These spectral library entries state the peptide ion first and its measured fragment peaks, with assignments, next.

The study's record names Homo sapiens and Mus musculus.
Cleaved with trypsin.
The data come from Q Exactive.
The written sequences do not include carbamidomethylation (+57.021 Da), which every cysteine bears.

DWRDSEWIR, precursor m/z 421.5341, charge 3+
101.006 54
102.055 527 E immonium
103.021 109
104.017 54
110.071 42
115.021 298
115.086 38
116.071 57
120.081 289
123.988 123
129.102 615
130.050 46
130.065 426
130.074 39
130.086 113
132.081 242
134.993 161
136.075 220
143.045 141
143.117 158
147.112 207
157.134 40
158.092 51 y1-NH3
159.091 777 W immonium
160.042 436
161.026 61
169.075 49
170.060 153
171.112 127
173.128 235
175.118 750 y1
176.019 97
178.053 744
180.049 49
183.148 62
185.165 181
187.087 136
192.013 182
192.999 165
193.022 100
199.180 192
201.123 56
207.991 51
209.008 133
209.987 47
210.006 177
210.025 854
212.020 47
213.159 39
215.139 246
221.000 165
223.986 98
229.132 209 y3-NH3++
239.963 53
240.134 53
241.958 40
243.135 49
258.144 48
267.999 56
271.176 112 y2-NH3
272.175 127
274.118 259 a2
275.207 47
288.202 673 y2
289.001 999
316.034 120
386.235 54
409.854 55
458.213 59 b3
472.238 124 y7-H2O++
472.294 56
472.738 140 y7-NH3++
474.281 823 y3
481.247 395 y7++
488.211 60 int RDSE
529.343 44
535.288 53
545.247 56 a4
545.335 58
561.294 50
565.292 117
565.779 50 y8-NH3++
571.355 53
573.242 113 b4
574.282 134 y8++
585.314 53 y4-H2O
603.321 61 y4
628.412 193
632.278 46 a5
633.106 58
642.257 116 b5-H2O
660.270 128 b5
666.365 48
672.405 54
674.286 134
690.356 48 y5
721.877 44
761.318 57 a6
789.307 117 b6
809.461 39
Reliability: high, 99%